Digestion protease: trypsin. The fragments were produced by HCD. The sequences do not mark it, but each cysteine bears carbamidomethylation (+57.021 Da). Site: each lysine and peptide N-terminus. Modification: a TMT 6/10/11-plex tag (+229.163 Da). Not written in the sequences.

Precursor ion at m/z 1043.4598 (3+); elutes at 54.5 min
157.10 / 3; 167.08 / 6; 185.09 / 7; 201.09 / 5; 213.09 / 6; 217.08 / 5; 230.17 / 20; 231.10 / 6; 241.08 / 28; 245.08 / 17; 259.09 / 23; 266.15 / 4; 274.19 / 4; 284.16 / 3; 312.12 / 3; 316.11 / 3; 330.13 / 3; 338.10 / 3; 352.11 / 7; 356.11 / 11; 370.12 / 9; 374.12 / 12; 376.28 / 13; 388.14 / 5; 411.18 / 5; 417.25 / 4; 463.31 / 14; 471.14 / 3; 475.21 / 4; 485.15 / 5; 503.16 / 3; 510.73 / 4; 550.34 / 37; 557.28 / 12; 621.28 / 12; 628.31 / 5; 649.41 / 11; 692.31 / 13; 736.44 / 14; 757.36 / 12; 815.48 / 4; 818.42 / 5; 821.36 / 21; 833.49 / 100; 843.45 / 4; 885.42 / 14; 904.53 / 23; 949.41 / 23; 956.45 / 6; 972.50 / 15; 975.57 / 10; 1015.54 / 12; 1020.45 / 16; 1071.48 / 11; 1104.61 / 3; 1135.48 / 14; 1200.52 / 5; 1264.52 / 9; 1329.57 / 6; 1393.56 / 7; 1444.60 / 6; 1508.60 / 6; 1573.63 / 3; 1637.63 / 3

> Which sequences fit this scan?
M[+15.9949]EDAEQADEEDEEEEEAAPSVSSK (0.99)

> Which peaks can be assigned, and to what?
157.10 internal PS-CO, 167.08 internal PS-H2O, 185.09 internal PS, 201.09 internal AE, 217.08 internal ED-CO, 230.17 whole tag, 231.10 internal EE-CO, 241.08 internal EE-H2O, 245.08 internal ED, 259.09 internal EE, 266.15 internal PSV-H2O, 284.16 internal PSV, 312.12 internal EEA-H2O, 316.11 internal EDA, 330.13 internal EEA, 356.11 internal DEE-H2O, 370.12 internal EEE-H2O, 374.12 internal DEE, 376.28 y1, 388.14 internal EEE, 417.25 y6^2, 463.31 y2, 503.16 internal EEDE, 550.34 y3, 557.28 b3-CH4SO, 621.28 b3, 628.31 b4-CH4SO, 649.41 y4, 692.31 b4, 736.44 y5, 757.36 b5-CH4SO, 815.48 y6-H2O, 821.36 b5, 833.49 y6, 885.42 b6-CH4SO, 904.53 y7, 949.41 b6, 956.45 b7-CH4SO, 975.57 y8, 1020.45 b7, 1071.48 b8-CH4SO, 1104.61 y9, 1135.48 b8, 1200.52 b9-CH4SO, 1264.52 b9, 1329.57 b10-CH4SO, 1393.56 b10, 1444.60 b11-CH4SO, 1508.60 b11, 1573.63 b12-CH4SO, 1637.63 b12

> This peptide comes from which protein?
DNA topoisomerase 2 (Top2, P15348), residues 1078 to 1101.